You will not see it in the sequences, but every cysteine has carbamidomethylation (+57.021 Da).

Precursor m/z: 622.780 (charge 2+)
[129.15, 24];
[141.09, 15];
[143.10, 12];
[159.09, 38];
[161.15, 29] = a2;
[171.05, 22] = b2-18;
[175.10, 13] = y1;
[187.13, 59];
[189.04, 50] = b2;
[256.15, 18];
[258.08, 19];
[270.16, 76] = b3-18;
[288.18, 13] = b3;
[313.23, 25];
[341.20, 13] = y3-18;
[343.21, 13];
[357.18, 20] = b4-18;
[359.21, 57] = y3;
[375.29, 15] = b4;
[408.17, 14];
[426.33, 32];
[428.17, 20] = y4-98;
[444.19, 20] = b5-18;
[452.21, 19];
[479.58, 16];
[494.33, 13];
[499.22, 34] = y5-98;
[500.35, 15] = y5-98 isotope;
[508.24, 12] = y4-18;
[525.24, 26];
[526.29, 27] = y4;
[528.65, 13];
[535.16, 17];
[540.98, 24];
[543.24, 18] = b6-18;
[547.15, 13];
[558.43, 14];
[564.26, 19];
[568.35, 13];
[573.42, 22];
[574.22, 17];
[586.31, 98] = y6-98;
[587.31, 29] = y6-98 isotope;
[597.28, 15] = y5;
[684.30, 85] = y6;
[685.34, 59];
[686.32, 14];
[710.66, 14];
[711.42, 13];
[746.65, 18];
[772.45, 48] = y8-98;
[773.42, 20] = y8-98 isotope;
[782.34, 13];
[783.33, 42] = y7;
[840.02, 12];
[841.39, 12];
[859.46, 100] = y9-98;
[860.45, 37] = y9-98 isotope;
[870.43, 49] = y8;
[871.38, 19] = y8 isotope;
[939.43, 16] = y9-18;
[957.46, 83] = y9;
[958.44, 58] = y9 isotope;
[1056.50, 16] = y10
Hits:
* TSVSSVSAS[Phospho]PSR - 0.98
Modifications: phosphorylation on S9
Formula: C46H82N15O23P
Share of listed intensity explained: 64%
Bond coverage: 9 of 11
Residues whose order the peaks leave open: T1-S2, P10-S11

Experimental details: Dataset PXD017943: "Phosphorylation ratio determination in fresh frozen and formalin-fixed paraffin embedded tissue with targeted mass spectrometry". The analysed material came from Homo sapiens. Tissue sections lysed in Rapigest (FFPE after xylene/ethanol deparaffinisation, 90°C), reduced, alkylated, trypsin digested, spiked with SIL peptides, C18 desalted and Fe-NTA enriched on AssayMAP Bravo; PRM on Orbitrap Fusion Lumos. Experimental condition: material: fresh frozen brain tissue; clinical group: normal brain. The instrument was Orbitrap Fusion Lumos. Low-resolution MS/MS; allow 0.5 m/z on fragment masses.